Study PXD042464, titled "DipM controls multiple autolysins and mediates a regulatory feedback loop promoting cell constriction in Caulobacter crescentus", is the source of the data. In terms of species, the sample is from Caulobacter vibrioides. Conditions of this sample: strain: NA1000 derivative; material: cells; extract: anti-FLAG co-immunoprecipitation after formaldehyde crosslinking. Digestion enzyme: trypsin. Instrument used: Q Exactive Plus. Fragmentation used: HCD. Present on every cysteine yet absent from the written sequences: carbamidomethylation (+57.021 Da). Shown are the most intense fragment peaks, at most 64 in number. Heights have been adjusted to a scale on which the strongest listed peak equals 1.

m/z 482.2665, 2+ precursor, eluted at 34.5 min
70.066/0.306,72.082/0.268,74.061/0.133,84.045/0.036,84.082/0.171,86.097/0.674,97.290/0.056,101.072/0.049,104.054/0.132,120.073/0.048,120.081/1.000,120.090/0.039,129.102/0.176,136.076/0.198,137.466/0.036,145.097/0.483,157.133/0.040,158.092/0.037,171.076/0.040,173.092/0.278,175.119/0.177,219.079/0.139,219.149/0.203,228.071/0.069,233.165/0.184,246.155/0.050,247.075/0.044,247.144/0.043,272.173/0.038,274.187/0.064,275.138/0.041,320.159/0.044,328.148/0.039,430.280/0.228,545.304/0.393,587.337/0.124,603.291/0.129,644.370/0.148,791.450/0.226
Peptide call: TAFVDLAAR
P(correct): 99%
Mass error: -0.1 ppm
Backbone bonds with an ion: 6 of 8
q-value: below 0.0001
Protein match: Fructose-1,6-bisphosphatase class 1 (fbp, Q9A8G9)
Precursor neutral mass: 962.518 Da
What each peak is: 72.082 = imm. V, 74.061 = a1, 86.097 = imm. L/I, 120.081 = imm. F, 145.097 = a2, 158.092 = y1-17, 173.092 = b2, 175.119 = y1, 219.149 = int FV-28, 246.155 = y2, 247.144 = int FV, 320.159 = b3, 430.280 = y4, 545.304 = y5, 644.370 = y6, 791.450 = y7